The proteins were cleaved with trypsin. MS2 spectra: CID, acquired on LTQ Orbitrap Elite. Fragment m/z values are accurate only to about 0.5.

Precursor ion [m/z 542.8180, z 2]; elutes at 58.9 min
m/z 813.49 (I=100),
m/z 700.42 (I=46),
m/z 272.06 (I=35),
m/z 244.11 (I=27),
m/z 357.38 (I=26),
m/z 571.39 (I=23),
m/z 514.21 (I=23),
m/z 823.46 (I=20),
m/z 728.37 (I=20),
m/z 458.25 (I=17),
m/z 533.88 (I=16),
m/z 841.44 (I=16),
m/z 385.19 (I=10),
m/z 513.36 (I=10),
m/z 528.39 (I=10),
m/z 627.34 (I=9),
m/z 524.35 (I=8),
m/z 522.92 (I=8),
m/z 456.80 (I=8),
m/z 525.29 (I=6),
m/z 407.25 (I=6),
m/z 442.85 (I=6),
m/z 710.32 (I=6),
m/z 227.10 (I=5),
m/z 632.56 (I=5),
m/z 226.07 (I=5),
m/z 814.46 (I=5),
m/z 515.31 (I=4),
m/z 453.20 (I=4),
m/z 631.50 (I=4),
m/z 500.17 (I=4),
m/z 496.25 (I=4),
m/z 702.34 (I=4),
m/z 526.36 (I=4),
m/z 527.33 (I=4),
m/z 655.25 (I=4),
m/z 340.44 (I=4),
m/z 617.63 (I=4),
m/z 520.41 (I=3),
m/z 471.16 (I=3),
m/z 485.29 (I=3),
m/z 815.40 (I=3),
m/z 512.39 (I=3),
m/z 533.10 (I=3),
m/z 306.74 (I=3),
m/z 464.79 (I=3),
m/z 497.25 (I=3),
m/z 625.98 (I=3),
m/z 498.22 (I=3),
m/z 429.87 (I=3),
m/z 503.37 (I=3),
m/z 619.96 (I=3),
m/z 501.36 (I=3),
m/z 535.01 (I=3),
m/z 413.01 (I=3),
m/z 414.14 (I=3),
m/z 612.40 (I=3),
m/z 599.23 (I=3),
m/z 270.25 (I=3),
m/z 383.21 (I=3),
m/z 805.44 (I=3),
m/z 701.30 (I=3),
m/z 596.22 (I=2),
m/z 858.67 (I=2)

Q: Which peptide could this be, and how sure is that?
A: DGVLELTLPK
Chance of being right: 0.99

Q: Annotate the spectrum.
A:
813.49  y_7+
700.42  y_6+
272.06  b_3+
244.11  y_2+ or a_3+
571.39  y_5+
514.21  b_5+
823.46  b_8-H2O+
728.37  b_7+
458.25  y_4+
533.88  prec-H2O++
841.44  b_8+
385.19  b_4+
627.34  b_6+
710.32  b_7-H2O+
227.10  y_2-NH3+
814.46  y_7+ iso1
515.31  b_5+ iso1
496.25  b_5-H2O+
701.30  y_6+ iso1

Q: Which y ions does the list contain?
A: y4, y5, y6 and y7.

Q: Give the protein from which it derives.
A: Heat-shock protein Hsp20 (BAE27_12030, A0A1E7YSW6), residues 127 to 136.

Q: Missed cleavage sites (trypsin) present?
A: Missed sites: 0.